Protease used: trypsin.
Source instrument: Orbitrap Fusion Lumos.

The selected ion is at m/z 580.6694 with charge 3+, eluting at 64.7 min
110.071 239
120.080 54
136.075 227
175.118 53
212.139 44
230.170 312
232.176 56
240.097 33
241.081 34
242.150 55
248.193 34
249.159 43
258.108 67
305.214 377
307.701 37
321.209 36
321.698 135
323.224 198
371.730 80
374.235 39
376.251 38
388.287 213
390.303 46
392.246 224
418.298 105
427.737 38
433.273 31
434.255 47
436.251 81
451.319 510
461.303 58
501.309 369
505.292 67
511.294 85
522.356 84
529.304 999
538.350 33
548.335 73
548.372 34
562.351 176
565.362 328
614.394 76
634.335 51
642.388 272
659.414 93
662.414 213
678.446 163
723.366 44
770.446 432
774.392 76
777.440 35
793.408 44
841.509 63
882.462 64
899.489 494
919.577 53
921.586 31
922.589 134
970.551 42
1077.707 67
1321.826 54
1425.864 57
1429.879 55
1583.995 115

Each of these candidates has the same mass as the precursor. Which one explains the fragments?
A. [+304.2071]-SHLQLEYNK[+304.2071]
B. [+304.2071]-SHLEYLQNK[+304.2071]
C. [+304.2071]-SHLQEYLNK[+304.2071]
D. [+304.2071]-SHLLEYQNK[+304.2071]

C, which is [+304.2071]-SHLQEYLNK[+304.2071]. Matched b and y ion counts: 8 for A, 6 for B, 11 for C and 6 for D.

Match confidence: almost certain
Interpreted peaks: b2 529.304 | y1 451.319 | b5 899.489 | b4 770.446 | whole tag 305.214 | a2 501.309 | y2 565.362 | b3 642.388 | imm H 110.071 | imm Y 136.075 | b1 392.246 | y3 678.446 | b3^2 321.698 | b2-H2O 511.294 | a3 614.394 | y2-NH3 548.335 | internal QE 258.108 | b5-NH3 882.462 | y4 841.509 | internal LQ 242.150 | y5 970.551 | internal QE-H2O 240.097